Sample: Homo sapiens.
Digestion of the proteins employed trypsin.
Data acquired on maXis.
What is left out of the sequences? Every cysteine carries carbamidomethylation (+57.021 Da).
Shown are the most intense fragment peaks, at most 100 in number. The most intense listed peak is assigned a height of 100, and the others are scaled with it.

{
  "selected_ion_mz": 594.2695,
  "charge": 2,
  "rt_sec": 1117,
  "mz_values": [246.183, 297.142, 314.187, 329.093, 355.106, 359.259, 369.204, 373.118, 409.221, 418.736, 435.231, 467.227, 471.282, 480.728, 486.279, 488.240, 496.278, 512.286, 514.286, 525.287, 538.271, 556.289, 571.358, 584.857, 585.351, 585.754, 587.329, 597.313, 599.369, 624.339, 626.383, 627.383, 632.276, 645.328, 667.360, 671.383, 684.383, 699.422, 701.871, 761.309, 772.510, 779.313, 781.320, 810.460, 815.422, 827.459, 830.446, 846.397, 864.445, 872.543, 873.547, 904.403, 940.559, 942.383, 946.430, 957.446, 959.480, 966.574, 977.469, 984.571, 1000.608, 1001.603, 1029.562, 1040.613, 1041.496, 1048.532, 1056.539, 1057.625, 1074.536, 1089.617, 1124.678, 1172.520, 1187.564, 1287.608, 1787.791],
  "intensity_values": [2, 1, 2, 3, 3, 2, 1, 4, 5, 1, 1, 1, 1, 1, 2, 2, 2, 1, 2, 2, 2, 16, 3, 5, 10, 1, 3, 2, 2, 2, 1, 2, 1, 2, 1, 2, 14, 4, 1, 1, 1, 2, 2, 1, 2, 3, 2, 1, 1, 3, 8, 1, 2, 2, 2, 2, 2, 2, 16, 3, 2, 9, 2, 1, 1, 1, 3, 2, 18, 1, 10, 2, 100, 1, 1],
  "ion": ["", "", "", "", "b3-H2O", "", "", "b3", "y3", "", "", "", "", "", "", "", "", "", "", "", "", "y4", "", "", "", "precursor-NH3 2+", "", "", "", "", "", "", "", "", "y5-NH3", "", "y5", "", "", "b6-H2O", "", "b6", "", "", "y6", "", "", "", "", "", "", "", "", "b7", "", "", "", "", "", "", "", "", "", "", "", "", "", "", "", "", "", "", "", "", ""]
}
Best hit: [Gln->pyro-Glu]-QTCMKFYAR, almost certain
Mods: cyclisation to pyroglutamate on the N-terminus
Organism: Homo sapiens
Precursor neutral mass: 1186.524 Da